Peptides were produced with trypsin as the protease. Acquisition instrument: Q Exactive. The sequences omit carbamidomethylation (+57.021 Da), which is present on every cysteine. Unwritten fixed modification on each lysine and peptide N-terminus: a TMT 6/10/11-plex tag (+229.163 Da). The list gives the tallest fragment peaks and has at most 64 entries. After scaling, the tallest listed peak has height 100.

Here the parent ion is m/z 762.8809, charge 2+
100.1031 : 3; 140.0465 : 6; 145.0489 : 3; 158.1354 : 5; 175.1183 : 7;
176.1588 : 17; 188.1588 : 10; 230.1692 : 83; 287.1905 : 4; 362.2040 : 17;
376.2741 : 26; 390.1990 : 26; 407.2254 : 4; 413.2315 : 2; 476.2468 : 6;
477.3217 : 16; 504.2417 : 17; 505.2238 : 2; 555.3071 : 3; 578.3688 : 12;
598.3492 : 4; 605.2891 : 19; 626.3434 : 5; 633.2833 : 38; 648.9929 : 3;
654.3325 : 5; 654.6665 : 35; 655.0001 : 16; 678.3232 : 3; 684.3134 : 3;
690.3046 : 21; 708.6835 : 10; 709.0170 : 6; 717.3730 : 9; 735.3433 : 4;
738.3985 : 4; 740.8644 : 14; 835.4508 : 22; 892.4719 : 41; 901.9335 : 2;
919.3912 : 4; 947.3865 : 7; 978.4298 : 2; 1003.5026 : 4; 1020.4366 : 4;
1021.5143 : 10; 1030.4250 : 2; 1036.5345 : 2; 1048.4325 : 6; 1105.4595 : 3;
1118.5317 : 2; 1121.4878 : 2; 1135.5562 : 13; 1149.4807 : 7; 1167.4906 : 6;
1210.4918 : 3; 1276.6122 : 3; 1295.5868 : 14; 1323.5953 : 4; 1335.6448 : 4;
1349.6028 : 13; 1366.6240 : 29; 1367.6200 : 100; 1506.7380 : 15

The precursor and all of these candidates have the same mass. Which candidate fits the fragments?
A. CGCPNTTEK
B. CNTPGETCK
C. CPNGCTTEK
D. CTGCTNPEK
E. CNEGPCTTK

E; CNEGPCTTK.

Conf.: very strong
Identified fragments: {"230.1692": "cleaved tag", "362.2040": "a1", "376.2741": "y1", "390.1990": "b1", "476.2468": "a2", "477.3217": "y2", "504.2417": "b2", "578.3688": "y3", "605.2891": "a3", "633.2833": "b3", "690.3046": "b4", "738.3985": "y4", "835.4508": "y5", "892.4719": "y6", "919.3912": "a6", "947.3865": "b6", "1003.5026": "y7-H2O", "1020.4366": "a7", "1021.5143": "y7", "1030.4250": "b7-H2O", "1048.4325": "b7", "1118.5317": "y8-NH3", "1121.4878": "a8", "1135.5562": "y8", "1149.4807": "b8"}